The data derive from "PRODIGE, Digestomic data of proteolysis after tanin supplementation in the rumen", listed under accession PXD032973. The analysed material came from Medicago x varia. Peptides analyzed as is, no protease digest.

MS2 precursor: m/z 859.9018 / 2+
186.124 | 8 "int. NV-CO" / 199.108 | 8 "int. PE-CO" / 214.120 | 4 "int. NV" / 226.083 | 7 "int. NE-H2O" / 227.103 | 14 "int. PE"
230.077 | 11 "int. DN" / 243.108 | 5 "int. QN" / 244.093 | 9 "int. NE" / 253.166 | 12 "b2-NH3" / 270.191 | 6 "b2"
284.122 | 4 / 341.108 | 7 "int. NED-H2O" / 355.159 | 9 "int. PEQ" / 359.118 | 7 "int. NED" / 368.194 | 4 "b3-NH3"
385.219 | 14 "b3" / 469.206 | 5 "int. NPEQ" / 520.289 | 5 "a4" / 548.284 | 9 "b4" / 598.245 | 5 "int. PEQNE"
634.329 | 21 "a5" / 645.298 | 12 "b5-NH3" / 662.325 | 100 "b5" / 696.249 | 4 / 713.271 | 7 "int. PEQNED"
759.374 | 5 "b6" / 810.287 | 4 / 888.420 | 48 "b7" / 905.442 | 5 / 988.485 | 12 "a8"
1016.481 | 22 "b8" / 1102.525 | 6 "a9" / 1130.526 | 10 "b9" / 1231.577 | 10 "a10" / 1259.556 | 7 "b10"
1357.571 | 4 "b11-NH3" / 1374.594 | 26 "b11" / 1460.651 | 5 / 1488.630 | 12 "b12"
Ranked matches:
* IRDYNPEQNEDNVL: 0.99
Modifications: none; Monoisotopic mass: 1717.7907 Da; Share of listed intensity explained: 95%; Backbone bonds with an ion: 11 of 13; Order taken from the database: I1-R2, V13-L14